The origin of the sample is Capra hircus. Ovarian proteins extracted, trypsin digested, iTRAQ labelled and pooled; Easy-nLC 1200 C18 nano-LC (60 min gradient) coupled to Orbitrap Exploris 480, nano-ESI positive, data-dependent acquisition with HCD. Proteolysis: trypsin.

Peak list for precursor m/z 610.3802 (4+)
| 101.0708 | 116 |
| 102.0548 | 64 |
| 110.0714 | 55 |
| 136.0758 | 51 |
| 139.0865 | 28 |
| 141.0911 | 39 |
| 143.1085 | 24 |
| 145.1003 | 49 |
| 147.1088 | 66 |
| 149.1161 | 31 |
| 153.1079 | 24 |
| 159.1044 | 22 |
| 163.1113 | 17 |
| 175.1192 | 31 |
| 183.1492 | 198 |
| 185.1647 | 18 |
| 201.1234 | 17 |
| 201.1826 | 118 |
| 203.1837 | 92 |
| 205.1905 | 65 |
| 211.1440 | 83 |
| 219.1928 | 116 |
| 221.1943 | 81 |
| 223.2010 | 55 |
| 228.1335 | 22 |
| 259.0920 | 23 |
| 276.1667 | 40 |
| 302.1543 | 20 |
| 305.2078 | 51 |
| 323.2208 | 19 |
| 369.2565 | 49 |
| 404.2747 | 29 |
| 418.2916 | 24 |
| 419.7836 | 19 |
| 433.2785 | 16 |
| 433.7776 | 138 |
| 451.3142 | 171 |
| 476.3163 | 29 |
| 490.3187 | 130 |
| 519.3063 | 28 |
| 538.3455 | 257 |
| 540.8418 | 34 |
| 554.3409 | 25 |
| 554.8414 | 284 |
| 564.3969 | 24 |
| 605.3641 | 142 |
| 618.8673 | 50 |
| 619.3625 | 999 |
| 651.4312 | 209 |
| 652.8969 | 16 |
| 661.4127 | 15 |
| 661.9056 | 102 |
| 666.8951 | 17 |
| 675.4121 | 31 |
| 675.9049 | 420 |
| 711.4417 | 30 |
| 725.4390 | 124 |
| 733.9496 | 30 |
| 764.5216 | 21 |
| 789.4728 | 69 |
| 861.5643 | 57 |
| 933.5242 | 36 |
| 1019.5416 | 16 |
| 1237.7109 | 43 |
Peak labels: 101.0708 imm. Q, 102.0548 imm. E, 183.1492 int. PI-CO, 201.1234 int. IS, 211.1440 int. PI, 228.1335 int. VQ, 259.0920 int. EE, 305.2078 tag ion, 369.2565 b1++, 433.7776 b2++, 451.3142 y1+, 490.3187 b3++, 538.3455 y2+, 554.8414 b4++, 619.3625 b5++, 651.4312 y3+, 666.8951 b6-H2O++, 675.9049 b6++, 725.4390 b7++, 764.5216 y4+, 789.4728 b8++, 861.5643 y5+, 1237.7109 b5+
ID: [iTRAQ8plex]-K[iTRAQ8plex]ELEEIVQPIISK[iTRAQ8plex] (prob. 0.99)
Chemical formula: C90[13C]21H192N25[15N]3O31
Explained intensity: 67%
Organism: Capra hircus
Measured neutral mass: 2437.492 Da